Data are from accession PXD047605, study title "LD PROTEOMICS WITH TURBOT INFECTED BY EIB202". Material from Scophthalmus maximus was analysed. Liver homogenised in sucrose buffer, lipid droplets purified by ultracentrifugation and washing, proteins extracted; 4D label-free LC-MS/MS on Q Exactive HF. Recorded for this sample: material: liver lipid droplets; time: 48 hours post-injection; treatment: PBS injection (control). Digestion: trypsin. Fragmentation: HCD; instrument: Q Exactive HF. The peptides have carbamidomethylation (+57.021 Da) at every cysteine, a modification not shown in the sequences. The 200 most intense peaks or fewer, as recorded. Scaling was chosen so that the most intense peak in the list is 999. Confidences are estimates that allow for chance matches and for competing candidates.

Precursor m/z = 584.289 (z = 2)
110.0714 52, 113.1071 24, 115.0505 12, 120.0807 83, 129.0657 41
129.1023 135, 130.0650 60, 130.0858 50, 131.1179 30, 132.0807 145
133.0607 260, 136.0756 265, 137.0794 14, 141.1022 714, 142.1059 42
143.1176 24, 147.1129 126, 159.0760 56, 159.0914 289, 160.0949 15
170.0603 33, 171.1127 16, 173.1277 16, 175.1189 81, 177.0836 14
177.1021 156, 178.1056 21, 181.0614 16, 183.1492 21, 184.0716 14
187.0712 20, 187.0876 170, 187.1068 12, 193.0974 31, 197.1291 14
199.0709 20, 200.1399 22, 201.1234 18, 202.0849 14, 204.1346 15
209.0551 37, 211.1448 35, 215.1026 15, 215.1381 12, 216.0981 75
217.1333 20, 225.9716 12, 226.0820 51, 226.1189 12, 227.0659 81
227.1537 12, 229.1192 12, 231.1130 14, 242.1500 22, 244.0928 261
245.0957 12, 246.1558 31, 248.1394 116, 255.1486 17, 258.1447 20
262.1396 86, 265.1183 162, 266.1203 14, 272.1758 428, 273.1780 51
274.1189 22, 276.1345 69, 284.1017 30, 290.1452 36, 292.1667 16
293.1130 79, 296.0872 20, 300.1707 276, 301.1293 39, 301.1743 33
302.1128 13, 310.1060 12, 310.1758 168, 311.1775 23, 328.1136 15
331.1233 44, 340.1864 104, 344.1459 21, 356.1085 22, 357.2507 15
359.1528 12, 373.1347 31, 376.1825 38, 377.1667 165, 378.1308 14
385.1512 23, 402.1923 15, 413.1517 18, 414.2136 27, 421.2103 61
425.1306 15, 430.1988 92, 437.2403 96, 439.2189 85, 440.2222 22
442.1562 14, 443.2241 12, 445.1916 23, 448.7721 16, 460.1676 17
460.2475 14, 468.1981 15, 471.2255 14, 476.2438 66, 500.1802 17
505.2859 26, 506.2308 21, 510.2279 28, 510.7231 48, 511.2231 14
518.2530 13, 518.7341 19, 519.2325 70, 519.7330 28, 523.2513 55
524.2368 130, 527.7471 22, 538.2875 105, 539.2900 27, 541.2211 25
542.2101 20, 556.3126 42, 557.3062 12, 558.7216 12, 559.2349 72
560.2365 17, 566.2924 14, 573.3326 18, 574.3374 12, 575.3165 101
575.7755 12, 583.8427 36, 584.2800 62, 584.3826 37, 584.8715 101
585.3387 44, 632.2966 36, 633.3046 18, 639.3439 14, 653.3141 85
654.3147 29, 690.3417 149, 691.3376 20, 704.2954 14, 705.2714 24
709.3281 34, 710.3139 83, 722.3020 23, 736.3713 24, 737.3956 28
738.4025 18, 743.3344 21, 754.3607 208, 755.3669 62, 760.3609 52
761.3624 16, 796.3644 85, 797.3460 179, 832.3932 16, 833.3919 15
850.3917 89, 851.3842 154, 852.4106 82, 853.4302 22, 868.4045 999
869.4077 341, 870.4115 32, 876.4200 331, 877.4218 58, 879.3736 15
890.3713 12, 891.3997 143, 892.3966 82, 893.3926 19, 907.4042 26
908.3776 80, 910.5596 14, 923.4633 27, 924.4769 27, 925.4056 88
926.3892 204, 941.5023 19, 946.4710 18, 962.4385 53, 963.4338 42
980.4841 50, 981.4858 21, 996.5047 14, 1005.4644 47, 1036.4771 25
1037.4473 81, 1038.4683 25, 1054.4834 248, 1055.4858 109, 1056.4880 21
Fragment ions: 147.1129 y(1) +K, 310.1758 y(2) +Y, 439.2189 y(3) +E, 538.2875 y(4) +V, 653.3141 y(5) +D, 754.3607 y(6) +T, 868.4045 y(7) +N, 1054.4834 y(8) +W, 527.7471 y(8)++, 300.1707 b(2) +LW, 414.2136 b(3) +N, 129.1023 y(1)-H2O, 130.0858 y(1)-NH3, 292.1667 y(2)-H2O, 421.2103 y(3)-H2O, 850.3917 y(7)-H2O, 851.3842 y(7)-NH3, 1036.4771 y(8)-H2O, 519.2325 y(8)-NH3++, 272.1758 a(2), 575.7755 parent-NH3++, 331.1233 int NTD, 344.1459 int DVE, 445.1916 int TDVE, 136.0756 immonium Y, 159.0914 immonium W, 137.0794 immonium Y isotope, 160.0949 immonium W isotope, 273.1780 a(2) isotope, 301.1743 b(2) isotope, 311.1775 y(2) isotope, 440.2222 y(3) isotope, 519.7330 y(8)-NH3++ isotope, 539.2900 y(4) isotope, 654.3147 y(5) isotope, 755.3669 y(6) isotope, 869.4077 y(7) isotope, 870.4115 y(7) 2nd isotope, 1055.4858 y(8) isotope, 1056.4880 y(8) 2nd isotope
Best candidate: LWNTDVEYK (confidence 99%)
Formula: C54H78N12O17 | Intensity explained: 38% | Bond coverage: 8 of 8 | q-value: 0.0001 | Order not shown by the fragments: none
Likely co-fragmented peptide: YEWDVTEAR, 2+, precursor 584.77. Ions: 175.1189 y(1), 246.1558 y(2), 293.1130 b(2), 476.2438 y(4), 575.3165 y(5), 690.3417 y(6), 876.4200 y(7), 1005.4644 y(8)